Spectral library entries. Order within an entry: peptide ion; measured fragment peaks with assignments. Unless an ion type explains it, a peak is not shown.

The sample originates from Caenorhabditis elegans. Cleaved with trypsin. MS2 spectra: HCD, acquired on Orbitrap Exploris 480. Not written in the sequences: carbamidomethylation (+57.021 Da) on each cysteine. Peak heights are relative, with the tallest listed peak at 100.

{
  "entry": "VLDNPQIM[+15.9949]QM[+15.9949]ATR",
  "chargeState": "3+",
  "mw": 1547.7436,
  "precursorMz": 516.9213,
  "mass_to_charge": [173.091,175.118,185.164,213.159,226.118,328.185,347.203,442.233,494.242,522.266,554.264,558.294,622.292,667.337,705.335,769.333,818.414,882.427],
  "height": [20,28,100,34,48,18,29,28,20,58,62,28,34,23,42,39,37,22],
  "label": ["int. AT","y1","a2","b2","int. PQ","b3","y3","b4","y4","y9-CH4SO^2+","y9^2+","y5-CH4SO","y5","b6","y6-CH4SO","y6","y7-CH4SO","y7"]
}
Estimated confidence: 99%

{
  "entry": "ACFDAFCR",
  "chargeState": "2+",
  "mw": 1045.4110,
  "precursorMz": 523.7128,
  "mass_to_charge": [120.080,133.042,158.091,175.118,204.079,232.074,423.128,482.216,553.252,668.275,815.346],
  "height": [55,12,36,14,24,43,7,13,44,50,100],
  "label": ["imm F","imm C(cam)","y1-NH3","y1","a2","b2","int. CFD","y3","y4","y5","y6"]
}
Estimated confidence: 99%

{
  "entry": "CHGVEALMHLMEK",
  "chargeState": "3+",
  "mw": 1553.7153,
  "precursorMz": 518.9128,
  "mass_to_charge": [129.102,130.086,133.042,147.112,157.096,223.157,251.149,258.144,269.106,270.101,276.154,286.139,298.096,329.172,355.118,382.190,394.692,407.195,454.186,465.564,486.751,511.231,512.908,513.234,542.267,551.277,574.770,583.224,629.315,654.259,657.337,704.811,767.345,788.378,898.389,901.462,972.494,1101.544],
  "height": [100,42,15,61,20,9,19,34,14,24,13,37,80,55,18,25,16,29,16,38,18,10,16,40,9,17,25,27,24,67,64,10,41,58,37,19,16,18],
  "label": ["y1-H2O","y1-NH3","a1","y1","int. GV","int. HL-CO","int. HL","y2-H2O","int. MH","a2","y2","int. GVE","b2","y5^2+","b3","int. LMH","y6^2+","y3","b4","y12^3+","y8^2+","int. HLME","parent-H2O^3+","parent-NH3^3+","y9-H2O^2+","y9^2+","b10^2+","b5","y11^2+","b6","y5","b12^2+","b7","y6","b8","y7","y8","y9"]
}
Estimated confidence: 99%

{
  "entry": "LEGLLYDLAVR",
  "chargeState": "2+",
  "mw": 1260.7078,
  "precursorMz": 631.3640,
  "mass_to_charge": [136.074,175.118,185.129,215.138,243.133,300.153,458.306,573.331,736.397,849.479,1019.594,1148.627],
  "height": [16,25,12,47,46,61,13,30,66,80,100,17],
  "label": ["imm Y","y1","int. LA","a2","b2","b3","y4","y5","y6","y7","y9","y10"]
}
Estimated confidence: 99%